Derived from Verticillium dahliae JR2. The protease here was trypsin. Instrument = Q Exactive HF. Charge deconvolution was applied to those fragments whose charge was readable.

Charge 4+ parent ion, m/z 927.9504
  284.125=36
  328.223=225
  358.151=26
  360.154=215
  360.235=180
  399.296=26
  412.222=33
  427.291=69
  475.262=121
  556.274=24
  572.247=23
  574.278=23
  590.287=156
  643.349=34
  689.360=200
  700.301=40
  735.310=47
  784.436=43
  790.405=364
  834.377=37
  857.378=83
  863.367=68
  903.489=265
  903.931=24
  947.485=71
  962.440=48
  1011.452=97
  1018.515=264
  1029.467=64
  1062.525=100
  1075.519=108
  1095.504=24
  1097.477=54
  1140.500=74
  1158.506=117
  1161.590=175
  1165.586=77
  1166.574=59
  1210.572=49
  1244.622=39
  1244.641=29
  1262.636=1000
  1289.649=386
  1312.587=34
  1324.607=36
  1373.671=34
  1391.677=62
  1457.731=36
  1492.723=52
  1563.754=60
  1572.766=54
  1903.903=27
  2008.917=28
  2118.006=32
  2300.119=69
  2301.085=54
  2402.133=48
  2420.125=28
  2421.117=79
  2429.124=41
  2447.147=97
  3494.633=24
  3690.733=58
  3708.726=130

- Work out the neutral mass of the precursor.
  Multiplying (m/z − 1.00728) by 4 gives a neutral mass of 3707.772 Da.

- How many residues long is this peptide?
  Number of residues: 33.

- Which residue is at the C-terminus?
  Arginine (R)

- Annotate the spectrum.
  1262.636 is y11, 1289.649 is b11, 790.405 is y7, 903.489 is y8, 1018.515 is y9, 328.223 is b3, 360.154 is int. PFD, 689.360 is y6, 360.235 is y3, 1161.590 is b10, 590.287 is y5, 475.262 is y4, 1062.525 is b9, 2447.147 is b22, 2421.117 is y22 M+1, 1165.586 is y10, 427.291 is b4, 1391.677 is y12, 1563.754 is y14, 2301.085 is b21-NH3, 1572.766 is b14, 1492.723 is y13, 1210.572 is y22^2, 2402.133 is y22-H2O, 784.436 is b7, 2429.124 is b22-H2O, 1244.622 is y11-H2O, 284.125 is int. PAD, 1457.731 is b13, 1373.671 is y12-H2O, 412.222 is int. PADK, 2420.125 is y22, 2008.917 is y18, 358.151 is int. YGH, 399.296 is a4, 3494.633 is y31, 903.931 is y16^2

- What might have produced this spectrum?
  TILVYGHYDVQPADKSDGWATEPFDLTVDDKGR - secure, 99%

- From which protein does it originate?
  Peptidase M20 dimerisation domain-containing protein (BJF96_g7025, A0A2J8DQE1), residues 92 to 124.

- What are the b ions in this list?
  b3, b4, b7, b9, b10, b11, b13, b14 and b22.

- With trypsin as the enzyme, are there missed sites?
  Missed sites: 2, after K15 and K31.